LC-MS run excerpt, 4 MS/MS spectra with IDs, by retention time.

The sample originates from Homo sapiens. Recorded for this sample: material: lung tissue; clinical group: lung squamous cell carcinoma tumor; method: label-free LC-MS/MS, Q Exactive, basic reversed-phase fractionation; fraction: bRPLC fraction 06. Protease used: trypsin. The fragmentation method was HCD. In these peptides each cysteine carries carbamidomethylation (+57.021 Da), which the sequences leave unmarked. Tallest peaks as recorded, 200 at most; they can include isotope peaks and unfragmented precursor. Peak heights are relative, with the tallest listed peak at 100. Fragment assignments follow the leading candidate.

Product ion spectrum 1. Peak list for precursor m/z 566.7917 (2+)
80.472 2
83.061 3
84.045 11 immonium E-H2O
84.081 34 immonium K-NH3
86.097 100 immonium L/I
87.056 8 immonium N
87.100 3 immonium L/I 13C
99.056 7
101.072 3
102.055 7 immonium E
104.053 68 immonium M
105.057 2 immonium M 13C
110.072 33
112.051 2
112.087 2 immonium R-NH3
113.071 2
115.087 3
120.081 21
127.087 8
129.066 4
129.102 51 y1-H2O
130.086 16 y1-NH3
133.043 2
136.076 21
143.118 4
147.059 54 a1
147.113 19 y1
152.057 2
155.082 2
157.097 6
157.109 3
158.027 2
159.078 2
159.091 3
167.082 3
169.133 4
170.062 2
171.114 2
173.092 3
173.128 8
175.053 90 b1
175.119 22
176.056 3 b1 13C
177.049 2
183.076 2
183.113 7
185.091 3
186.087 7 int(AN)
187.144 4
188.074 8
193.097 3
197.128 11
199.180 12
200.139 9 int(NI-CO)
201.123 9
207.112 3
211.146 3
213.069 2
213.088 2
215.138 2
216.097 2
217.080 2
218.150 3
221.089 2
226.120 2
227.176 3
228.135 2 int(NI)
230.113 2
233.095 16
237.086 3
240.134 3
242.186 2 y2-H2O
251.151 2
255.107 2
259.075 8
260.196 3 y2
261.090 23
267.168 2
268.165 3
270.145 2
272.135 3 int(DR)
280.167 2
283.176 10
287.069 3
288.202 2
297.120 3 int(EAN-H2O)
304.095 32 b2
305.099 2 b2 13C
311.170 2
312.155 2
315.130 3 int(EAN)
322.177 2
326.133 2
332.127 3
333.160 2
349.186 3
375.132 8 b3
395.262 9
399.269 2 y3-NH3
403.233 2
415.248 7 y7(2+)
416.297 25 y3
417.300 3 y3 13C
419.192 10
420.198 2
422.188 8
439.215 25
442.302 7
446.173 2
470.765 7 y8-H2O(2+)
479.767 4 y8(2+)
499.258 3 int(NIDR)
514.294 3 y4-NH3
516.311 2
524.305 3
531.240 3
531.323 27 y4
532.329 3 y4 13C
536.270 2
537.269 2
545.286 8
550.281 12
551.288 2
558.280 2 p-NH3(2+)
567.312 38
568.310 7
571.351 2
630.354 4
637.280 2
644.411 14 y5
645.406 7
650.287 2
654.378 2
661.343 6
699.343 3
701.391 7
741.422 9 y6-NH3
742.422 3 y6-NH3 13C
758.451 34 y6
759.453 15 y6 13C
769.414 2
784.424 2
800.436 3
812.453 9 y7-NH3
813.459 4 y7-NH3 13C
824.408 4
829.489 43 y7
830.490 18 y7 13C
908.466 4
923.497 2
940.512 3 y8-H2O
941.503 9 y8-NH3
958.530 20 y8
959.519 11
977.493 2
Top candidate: (+43.01)-MEANIDRIK
Est. probability: 99%

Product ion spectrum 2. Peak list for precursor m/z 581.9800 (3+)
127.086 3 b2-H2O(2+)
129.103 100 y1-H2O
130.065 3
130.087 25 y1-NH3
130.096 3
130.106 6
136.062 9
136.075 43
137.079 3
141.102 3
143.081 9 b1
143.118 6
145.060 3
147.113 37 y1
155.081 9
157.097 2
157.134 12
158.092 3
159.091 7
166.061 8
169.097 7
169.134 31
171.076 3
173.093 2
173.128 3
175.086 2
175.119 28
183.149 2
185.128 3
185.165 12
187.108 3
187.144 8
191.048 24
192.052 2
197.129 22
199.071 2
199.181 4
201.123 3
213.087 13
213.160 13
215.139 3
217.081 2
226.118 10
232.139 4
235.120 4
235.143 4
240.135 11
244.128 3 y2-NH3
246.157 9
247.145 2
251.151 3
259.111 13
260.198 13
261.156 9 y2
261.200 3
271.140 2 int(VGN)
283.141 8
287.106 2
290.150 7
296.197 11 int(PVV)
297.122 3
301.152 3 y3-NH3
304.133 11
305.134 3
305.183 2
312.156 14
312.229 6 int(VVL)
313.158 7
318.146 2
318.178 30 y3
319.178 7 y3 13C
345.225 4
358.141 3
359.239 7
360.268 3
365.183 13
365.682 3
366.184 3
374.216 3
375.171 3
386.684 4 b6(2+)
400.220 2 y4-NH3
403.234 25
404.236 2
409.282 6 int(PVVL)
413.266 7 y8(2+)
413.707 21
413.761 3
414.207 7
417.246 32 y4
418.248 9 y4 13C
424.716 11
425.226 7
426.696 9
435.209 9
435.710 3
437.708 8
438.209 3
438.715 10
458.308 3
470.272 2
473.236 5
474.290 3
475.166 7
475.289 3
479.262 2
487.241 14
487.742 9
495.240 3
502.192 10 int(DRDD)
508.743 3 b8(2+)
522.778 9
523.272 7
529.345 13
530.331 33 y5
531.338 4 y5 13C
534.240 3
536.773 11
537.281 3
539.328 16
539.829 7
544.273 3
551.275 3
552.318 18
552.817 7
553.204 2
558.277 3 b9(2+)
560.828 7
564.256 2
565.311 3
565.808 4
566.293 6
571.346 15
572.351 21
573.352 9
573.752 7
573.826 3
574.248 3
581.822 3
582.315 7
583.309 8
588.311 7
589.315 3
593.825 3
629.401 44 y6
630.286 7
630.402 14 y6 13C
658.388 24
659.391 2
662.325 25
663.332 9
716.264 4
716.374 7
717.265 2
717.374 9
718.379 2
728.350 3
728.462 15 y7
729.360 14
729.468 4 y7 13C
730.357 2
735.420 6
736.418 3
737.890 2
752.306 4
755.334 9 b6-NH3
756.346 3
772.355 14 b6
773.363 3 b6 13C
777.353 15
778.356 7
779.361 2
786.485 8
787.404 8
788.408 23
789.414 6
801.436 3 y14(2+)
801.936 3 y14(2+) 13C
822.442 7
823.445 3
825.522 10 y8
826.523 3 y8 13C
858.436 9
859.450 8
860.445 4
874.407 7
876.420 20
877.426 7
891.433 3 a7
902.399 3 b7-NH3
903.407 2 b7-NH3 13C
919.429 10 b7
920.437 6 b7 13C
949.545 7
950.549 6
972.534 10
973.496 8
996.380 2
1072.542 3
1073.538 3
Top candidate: (+43.01)-VKDRDDFPVVLVGNK
Est. probability: 90%

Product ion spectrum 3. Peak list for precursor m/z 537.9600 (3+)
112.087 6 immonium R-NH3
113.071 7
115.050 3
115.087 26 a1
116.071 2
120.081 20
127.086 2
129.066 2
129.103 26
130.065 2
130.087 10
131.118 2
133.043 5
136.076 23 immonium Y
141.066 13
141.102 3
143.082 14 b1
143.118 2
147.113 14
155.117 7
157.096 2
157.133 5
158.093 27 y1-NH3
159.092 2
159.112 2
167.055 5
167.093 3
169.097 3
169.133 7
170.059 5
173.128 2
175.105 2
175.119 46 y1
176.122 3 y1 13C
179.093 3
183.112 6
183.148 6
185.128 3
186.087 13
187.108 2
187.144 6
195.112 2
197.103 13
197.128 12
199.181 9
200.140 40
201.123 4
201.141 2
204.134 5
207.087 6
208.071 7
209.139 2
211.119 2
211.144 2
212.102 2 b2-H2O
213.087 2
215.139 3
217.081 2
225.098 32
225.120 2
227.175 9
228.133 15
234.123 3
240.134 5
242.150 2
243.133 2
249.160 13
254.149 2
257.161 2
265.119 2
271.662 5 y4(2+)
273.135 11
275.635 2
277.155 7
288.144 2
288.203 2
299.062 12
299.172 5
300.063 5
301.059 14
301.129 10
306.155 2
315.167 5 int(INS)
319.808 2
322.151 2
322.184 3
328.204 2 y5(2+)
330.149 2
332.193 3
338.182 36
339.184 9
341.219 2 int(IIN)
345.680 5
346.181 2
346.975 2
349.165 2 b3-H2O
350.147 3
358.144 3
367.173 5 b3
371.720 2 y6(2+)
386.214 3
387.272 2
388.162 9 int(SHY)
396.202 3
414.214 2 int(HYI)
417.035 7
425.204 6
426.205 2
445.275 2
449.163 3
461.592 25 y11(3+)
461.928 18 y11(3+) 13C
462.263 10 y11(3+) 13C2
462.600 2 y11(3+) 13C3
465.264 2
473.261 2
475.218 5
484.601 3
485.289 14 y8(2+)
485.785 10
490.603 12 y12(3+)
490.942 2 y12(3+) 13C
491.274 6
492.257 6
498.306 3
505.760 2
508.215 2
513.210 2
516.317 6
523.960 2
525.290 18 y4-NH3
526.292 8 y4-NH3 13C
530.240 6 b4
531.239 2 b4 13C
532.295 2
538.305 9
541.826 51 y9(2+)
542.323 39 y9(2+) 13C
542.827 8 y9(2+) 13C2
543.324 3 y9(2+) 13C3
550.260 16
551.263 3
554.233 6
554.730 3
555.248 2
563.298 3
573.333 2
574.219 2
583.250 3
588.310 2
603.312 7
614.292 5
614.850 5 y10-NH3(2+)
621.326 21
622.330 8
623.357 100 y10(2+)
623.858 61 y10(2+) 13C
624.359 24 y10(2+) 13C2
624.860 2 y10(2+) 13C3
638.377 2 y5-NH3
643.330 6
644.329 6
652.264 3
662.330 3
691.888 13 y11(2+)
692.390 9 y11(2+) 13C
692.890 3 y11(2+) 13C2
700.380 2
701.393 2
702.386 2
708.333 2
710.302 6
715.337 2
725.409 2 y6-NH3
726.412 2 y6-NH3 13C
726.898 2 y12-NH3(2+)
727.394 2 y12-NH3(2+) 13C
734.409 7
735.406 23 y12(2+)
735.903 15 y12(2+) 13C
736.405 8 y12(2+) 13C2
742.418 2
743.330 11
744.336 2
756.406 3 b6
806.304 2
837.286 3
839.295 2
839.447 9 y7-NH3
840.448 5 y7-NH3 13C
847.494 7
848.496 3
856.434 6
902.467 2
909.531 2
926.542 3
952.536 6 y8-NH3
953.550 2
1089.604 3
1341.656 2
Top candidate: (+43.01)-VSHYIINSLPNRR
Est. probability: 99%

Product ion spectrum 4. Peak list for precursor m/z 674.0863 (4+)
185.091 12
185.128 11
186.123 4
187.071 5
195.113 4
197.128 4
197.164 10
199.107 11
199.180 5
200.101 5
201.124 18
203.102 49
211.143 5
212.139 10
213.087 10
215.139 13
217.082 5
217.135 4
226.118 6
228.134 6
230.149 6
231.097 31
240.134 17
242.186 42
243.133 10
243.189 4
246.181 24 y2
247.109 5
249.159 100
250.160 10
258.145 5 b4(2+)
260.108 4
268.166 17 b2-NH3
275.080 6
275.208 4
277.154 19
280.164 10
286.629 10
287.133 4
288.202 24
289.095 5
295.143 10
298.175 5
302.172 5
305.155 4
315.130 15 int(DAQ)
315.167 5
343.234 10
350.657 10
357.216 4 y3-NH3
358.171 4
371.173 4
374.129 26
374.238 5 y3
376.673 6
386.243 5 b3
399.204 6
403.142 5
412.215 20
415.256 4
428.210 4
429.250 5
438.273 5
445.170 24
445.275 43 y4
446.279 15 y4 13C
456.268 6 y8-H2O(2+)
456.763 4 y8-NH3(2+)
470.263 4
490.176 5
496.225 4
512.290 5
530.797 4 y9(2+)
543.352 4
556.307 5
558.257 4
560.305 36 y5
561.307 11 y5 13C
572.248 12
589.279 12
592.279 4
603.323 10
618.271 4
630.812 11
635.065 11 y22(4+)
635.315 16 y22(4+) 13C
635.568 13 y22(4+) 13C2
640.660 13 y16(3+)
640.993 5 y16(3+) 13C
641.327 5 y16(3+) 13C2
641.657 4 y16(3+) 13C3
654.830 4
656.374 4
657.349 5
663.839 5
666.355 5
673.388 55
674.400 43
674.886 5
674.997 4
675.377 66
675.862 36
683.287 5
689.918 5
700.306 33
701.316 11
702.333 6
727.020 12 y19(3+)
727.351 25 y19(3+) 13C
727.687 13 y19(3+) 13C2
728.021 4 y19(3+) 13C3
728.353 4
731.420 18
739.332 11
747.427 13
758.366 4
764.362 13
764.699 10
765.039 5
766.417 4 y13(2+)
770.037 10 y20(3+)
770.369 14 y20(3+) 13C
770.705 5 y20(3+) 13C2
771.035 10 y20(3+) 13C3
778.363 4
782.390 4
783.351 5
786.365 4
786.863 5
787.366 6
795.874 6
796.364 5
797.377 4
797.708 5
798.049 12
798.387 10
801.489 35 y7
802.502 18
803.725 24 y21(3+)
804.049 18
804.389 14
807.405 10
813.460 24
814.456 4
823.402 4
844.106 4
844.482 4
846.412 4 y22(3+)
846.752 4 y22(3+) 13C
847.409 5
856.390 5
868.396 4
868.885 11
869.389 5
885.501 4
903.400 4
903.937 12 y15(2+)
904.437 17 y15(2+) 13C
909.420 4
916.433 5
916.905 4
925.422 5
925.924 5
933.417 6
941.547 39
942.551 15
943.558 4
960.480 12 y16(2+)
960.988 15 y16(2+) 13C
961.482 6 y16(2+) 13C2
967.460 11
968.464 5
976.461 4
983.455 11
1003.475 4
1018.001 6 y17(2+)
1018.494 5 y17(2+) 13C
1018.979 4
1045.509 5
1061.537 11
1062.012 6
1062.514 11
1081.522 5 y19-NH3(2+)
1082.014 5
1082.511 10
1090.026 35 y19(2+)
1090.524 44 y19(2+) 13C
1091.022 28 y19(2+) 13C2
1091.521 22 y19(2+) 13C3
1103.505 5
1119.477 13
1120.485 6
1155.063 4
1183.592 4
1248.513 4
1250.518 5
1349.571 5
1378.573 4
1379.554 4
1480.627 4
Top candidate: (+43.01)-LKTEGSDLCDRVSEMQKLDAQVK
Est. probability: 98%